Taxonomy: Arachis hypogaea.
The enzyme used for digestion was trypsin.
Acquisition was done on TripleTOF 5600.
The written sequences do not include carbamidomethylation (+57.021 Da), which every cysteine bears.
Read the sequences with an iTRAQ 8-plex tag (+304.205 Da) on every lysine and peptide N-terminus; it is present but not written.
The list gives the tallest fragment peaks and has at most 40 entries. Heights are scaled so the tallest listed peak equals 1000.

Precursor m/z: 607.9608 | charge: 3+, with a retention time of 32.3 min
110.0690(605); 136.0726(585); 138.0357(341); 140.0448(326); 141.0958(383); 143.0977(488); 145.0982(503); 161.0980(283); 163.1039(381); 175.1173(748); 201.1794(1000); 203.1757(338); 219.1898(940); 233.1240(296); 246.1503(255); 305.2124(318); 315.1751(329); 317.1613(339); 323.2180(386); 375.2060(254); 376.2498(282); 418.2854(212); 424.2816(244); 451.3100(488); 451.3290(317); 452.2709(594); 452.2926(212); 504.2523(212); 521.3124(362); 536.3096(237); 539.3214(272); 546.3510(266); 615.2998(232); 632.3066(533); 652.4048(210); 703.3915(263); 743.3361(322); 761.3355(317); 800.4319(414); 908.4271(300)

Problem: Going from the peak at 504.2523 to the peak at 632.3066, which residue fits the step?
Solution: The gap equals 128.0543 and corresponds to glutamine (Q), which has a residue mass of 128.0586.

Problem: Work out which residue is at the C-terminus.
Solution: R (arginine).

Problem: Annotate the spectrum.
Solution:
* 175.1173 = y1
* 632.3066 = y5
* 800.4319 = b4
* 521.3124 = b2-18
* 743.3361 = y6-18
* 761.3355 = y6
* 908.4271 = y7
* 539.3214 = b2
* 375.2060 = y3
* 424.2816 = a1
* 452.2926 = b1
* 504.2523 = y4

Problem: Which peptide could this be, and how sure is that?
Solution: FSFNNFEQEAER (99%)

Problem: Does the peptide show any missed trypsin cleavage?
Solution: Missed sites: 0.

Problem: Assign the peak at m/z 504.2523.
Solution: The identity of the m/z 504.2523 peak is y4: the last 4 residues (EAER), charge 1+.

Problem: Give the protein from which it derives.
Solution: Lectin (Ahy_B09g098987, A0A444XSL0), residues 26 to 37.

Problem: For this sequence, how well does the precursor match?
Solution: Compared with the calculated m/z (607.9618), the error amounts to -1.7 ppm.